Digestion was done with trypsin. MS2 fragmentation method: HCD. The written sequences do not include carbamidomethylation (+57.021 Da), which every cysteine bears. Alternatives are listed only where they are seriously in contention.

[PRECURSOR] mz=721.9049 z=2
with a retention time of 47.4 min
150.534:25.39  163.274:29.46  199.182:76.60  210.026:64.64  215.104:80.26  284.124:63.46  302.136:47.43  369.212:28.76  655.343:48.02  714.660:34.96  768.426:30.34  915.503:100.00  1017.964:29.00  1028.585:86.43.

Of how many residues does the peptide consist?
12 residues.

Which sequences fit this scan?
VDSLIFLTYLMK (prob. 99%)

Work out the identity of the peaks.
m/z 215.104: b2
m/z 284.124: b3-H2O
m/z 302.136: b3
m/z 655.343: y5
m/z 768.426: y6
m/z 915.503: y7
m/z 1028.585: y8

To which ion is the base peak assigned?
Peak at m/z 915.503, assigned y7: the last 7 residues (FLTYLMK), charge 1+.